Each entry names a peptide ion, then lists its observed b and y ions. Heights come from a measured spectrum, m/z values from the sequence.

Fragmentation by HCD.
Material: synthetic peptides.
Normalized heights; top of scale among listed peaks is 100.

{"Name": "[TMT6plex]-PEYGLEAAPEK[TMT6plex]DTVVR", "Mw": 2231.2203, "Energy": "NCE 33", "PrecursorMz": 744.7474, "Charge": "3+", "data": [[175.119,63,"y1"],[274.187,6,"y2"],[373.256,4,"y3"],[456.266,32,"b2"],[473.798,25,"y6(2+)"],[474.303,100,"y4"],[586.845,53,"y8(2+)"],[589.330,7,"y5"],[619.329,17,"b3"],[622.364,21,"y9(2+)"],[657.883,47,"y10(2+)"],[676.350,27,"b4"],[722.404,15,"y11(2+)"],[778.946,6,"y12(2+)"],[789.434,25,"b5"],[807.457,18,"y13(2+)"],[822.456,8,"b11(2+)"],[879.969,67,"b12(2+)"],[888.988,26,"y14(2+)"],[918.477,37,"b6"],[930.493,10,"b13(2+)"],[953.510,6,"y15(2+)"],[980.027,16,"b14(2+)"],[989.514,19,"b7"],[1029.562,33,"b15(2+)"],[1060.551,21,"b8"],[1172.684,21,"y8"],[1314.758,5,"y10"]]}

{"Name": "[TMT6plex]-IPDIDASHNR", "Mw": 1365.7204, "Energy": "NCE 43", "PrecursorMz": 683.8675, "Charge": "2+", "data": [[175.119,37,"y1"],[289.162,12,"y2"],[343.254,74,"b1"],[426.221,9,"y3"],[513.253,8,"y4"],[555.334,22,"b3"],[584.290,100,"y5"],[668.418,2,"b4"],[699.317,8,"y6"],[783.445,14,"b5"],[812.401,38,"y7"],[854.482,6,"b6"],[927.428,5,"y8"],[941.514,6,"b7"],[1024.481,37,"y9"]]}

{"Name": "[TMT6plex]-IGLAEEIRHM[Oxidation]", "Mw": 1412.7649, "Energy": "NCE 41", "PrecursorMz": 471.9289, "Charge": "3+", "data": [[166.053,5,"y1"],[286.652,1,"y4(2+)"],[303.112,5,"y2"],[343.254,27,"b1"],[400.276,100,"b2"],[459.213,5,"y3"],[513.360,74,"b3"],[556.337,3,"b8(2+)"],[572.297,6,"y4"],[584.397,31,"b4"],[701.340,6,"y5"],[713.440,14,"b5"],[830.383,3,"y6"],[842.482,9,"b6"],[901.420,1,"y7"],[955.566,2,"b7"]]}

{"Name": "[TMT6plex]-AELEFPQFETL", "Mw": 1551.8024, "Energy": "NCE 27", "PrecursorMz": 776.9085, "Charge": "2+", "data": [[132.102,5,"y1"],[233.150,25,"y2"],[362.192,3,"y3"],[430.250,2,"b2"],[509.261,4,"y4"],[543.334,4,"b3"],[672.377,30,"b4"],[734.372,15,"y6"],[819.445,100,"b5"],[881.440,2,"y7"],[916.498,2,"b6"],[1044.556,38,"b7"],[1191.625,10,"b8"],[1320.667,9,"b9"]]}

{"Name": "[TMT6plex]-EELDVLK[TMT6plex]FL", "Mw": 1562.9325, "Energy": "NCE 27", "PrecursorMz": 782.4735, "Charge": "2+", "data": [[359.213,26,"b1"],[488.255,30,"b2"],[601.339,15,"b3"],[636.428,19,"y3"],[643.392,100,"b7(2+)"],[716.366,73,"b4"],[716.926,91,"b8(2+)"],[749.512,19,"y4"],[815.435,22,"b5"],[848.581,54,"y5"],[928.519,12,"b6"],[963.608,13,"y6"],[1076.692,11,"y7"],[1205.734,10,"y8"]]}

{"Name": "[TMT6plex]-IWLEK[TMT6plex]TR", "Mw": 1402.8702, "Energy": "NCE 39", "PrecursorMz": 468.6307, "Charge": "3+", "data": [[175.119,87,"y1"],[276.167,10,"y2"],[317.216,42,"y3(2+)"],[343.254,96,"b1"],[381.737,7,"y4(2+)"],[438.279,12,"y5(2+)"],[529.334,77,"b2"],[531.319,100,"y6(2+)"],[564.863,47,"b5(2+)"],[633.424,5,"y3"],[642.418,32,"b3"],[762.467,11,"y4"],[771.460,25,"b4"],[875.551,11,"y5"],[1061.630,13,"y6"]]}

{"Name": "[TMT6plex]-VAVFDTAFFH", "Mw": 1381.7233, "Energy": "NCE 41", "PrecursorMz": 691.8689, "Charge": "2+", "data": [[156.077,100,"y1"],[303.145,21,"y2"],[329.239,19,"b1"],[400.276,30,"b2"],[450.214,3,"y3"],[499.344,38,"b3"],[646.413,14,"b4"],[761.440,38,"b5"],[862.487,22,"b6"],[933.524,19,"b7"],[1080.593,4,"b8"]]}

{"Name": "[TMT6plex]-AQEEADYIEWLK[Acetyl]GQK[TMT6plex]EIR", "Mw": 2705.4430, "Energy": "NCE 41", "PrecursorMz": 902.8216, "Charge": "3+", "data": [[175.119,34,"y1"],[288.203,32,"y2"],[301.207,36,"b1"],[417.246,6,"y3"],[429.266,27,"b2"],[480.295,3,"y6(2+)"],[558.308,30,"b3"],[565.348,5,"y7(2+)"],[621.890,4,"y8(2+)"],[687.351,28,"b4"],[714.930,7,"y9(2+)"],[758.388,11,"b5"],[774.503,3,"y4"],[779.451,4,"y10(2+)"],[835.993,1,"y11(2+)"],[873.415,100,"b6"],[902.562,3,"y5"],[917.525,4,"y12(2+)"],[959.584,18,"y6"],[1036.479,32,"b7"],[1129.689,16,"y7"],[1149.562,11,"b8"],[1242.773,11,"y8"],[1266.673,2,"b17(2+)"],[1278.605,14,"b9"],[1428.852,8,"y9"],[1464.684,2,"b10"],[1557.895,6,"y10"],[1670.979,2,"y11"]]}

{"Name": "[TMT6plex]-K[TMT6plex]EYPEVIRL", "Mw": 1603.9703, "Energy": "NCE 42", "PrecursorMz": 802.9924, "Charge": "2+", "data": [[288.203,13,"y2"],[401.287,8,"y3"],[488.797,9,"b4(2+)"],[500.355,21,"y4"],[553.318,100,"b5(2+)"],[587.428,23,"b1"],[602.853,38,"b6(2+)"],[629.398,2,"y5"],[659.395,9,"b7(2+)"],[716.471,26,"b2"],[726.451,15,"y6"],[737.445,6,"b8(2+)"],[879.534,16,"b3"],[889.514,23,"y7"],[976.587,2,"b4"],[1018.557,7,"y8"],[1105.629,22,"b5"],[1204.698,9,"b6"]]}

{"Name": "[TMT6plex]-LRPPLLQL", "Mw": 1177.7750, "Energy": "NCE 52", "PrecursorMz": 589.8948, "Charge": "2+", "data": [[132.102,50,"y1"],[260.160,19,"y2"],[343.254,100,"b1"],[347.234,38,"b4(2+)"],[403.776,19,"b5(2+)"],[460.318,6,"b6(2+)"],[499.355,50,"b2"],[680.434,38,"y6"],[806.545,12,"b5"],[836.535,6,"y7"]]}

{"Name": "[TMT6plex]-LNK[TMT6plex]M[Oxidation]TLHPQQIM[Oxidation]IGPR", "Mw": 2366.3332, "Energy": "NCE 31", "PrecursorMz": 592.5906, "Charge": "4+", "data": [[175.119,4,"y1"],[272.172,2,"y2"],[329.193,8,"y3"],[343.254,2,"b1"],[351.702,2,"y6(2+)"],[407.781,2,"b3(2+)"],[438.265,10,"b7(3+)"],[442.277,6,"y4"],[470.616,2,"b8(3+)"],[479.761,2,"y8(2+)"],[481.299,2,"b4(2+)"],[513.302,16,"b9(3+)"],[528.287,94,"y9(2+)"],[531.823,11,"b5(2+)"],[555.989,14,"b10(3+)"],[588.365,48,"b6(2+)"],[589.313,10,"y5"],[593.683,9,"b11(3+)"],[596.816,3,"y10(2+)"],[642.695,8,"b12(3+)"],[656.894,100,"b7(2+)"],[680.390,2,"b13(3+)"],[699.397,3,"b14(3+)"],[702.397,11,"y6"],[731.748,3,"b15(3+)"],[769.450,3,"b9(2+)"],[830.455,27,"y7"],[833.479,2,"b10(2+)"],[890.021,2,"b11(2+)"],[958.514,8,"y8"],[1055.567,12,"y9"],[1175.722,2,"b6"]]}

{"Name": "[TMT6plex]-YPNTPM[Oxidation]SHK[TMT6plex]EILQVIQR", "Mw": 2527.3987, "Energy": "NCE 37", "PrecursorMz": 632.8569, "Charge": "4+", "data": [[175.119,37,"y1"],[303.178,7,"y2"],[393.234,100,"b1"],[416.262,19,"y3"],[498.310,12,"y10(3+)"],[510.943,7,"b9(3+)"],[515.330,15,"y4"],[553.957,28,"b10(3+)"],[576.333,15,"y12(3+)"],[591.652,14,"b11(3+)"],[604.329,91,"b3"],[608.684,33,"y13(3+)"],[629.346,14,"b12(3+)"],[643.389,44,"y5"],[672.033,10,"b13(3+)"],[678.432,63,"y9(2+)"],[705.377,90,"b4"],[746.962,32,"y10(2+)"],[756.473,59,"y6"],[790.478,68,"y11(2+)"],[869.557,20,"y7"],[912.522,24,"y13(2+)"],[998.599,28,"y8"]]}

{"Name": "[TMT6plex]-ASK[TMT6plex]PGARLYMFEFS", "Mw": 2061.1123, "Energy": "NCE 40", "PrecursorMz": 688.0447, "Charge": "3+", "data": [[106.050,40,"y1"],[253.118,100,"y2"],[301.207,73,"b1"],[373.252,65,"b3(2+)"],[388.239,23,"b2"],[450.289,19,"b5(2+)"],[485.808,17,"b6(2+)"],[563.858,29,"b7(2+)"],[620.401,21,"b8(2+)"],[701.932,65,"b9(2+)"],[745.497,21,"b3"],[767.452,79,"b10(2+)"],[840.987,50,"b11(2+)"],[881.463,8,"y13(2+)"],[905.508,61,"b12(2+)"],[1317.630,23,"y11"]]}